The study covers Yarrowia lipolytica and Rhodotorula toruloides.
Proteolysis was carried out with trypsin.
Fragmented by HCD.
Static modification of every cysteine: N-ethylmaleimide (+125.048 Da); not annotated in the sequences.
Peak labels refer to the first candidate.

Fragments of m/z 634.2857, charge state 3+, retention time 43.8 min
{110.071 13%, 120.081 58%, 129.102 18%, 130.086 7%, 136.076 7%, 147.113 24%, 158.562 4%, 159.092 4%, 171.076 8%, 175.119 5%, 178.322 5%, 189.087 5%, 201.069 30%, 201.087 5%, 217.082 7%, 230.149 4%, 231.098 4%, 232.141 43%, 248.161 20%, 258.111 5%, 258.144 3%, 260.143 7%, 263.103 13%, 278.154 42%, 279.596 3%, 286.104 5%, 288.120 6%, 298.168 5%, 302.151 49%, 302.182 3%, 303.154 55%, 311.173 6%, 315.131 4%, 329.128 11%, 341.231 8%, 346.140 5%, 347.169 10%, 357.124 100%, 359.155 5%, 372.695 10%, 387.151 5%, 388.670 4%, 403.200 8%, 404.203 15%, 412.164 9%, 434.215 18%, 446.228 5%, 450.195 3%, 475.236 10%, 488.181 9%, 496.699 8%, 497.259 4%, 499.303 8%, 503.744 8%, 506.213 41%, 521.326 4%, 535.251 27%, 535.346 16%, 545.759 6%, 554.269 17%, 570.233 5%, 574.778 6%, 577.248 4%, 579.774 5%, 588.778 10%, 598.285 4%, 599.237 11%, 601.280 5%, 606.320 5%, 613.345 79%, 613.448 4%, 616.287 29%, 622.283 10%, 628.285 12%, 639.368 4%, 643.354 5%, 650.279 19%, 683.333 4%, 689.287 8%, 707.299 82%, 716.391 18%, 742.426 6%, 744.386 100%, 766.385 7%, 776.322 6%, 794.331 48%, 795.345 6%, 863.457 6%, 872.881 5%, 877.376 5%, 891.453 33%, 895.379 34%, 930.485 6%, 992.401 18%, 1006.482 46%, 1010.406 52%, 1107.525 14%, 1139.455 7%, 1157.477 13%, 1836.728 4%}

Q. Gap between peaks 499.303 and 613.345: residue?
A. A gap of 114.042 fits asparagine (N), residue mass 114.043.

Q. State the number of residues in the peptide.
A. It has 18 residues.

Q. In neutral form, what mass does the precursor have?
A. By the relation M = (m/z − 1.00728) × 3, M is 1899.835 Da.

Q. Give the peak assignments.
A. 175.119 is y1 +R, 232.141 is y2 +G, 347.169 is y3 +D, 535.251 is y5 +TS, 650.279 is y6 +D, 707.299 is y7 +G, 794.331 is y8 +S, 895.379 is y9 +T, 1010.406 is y10 +D, 1157.477 is y11 +F, 872.881 is y17(2+), 341.231 is b3 +RLA, 499.303 is b5 +GT, 613.345 is b6 +N, 744.386 is b7 +M, 372.695 is b7(2+), 891.453 is b8 +F, 446.228 is b8(2+), 1006.482 is b9 +D, 503.744 is b9(2+), 1107.525 is b10 +T, 554.269 is b10(2+), 689.287 is y7-H2O, 776.322 is y8-H2O, 877.376 is y9-H2O, 992.401 is y10-H2O, 496.699 is y10-H2O(2+), 1139.455 is y11-H2O, 570.233 is y11-H2O(2+), 298.168 is b6-H2O(2+), 545.759 is b10-NH3(2+), 588.778 is b11-H2O(2+), 716.391 is a7, 863.457 is a8, 628.285 is precursor-H2O(3+), 171.076 is int(TS-H2O), 189.087 is int(TS), 217.082 is int(DT), 263.103 is int(FD), 120.081 is imm. F

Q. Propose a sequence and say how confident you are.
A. RLAGTNMFDTSGDTSDGR
Match confidence: very high

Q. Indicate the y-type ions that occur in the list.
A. y1, y2, y3, y5, y6, y7, y8, y9, y10, y11 and y17.

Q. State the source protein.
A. Endochitinase (FGENESH: predicted gene_2.566, A0A0K3CEB4, Rhodotorula toruloides), residues 364 to 381; it is shared, with other genes numbering 1.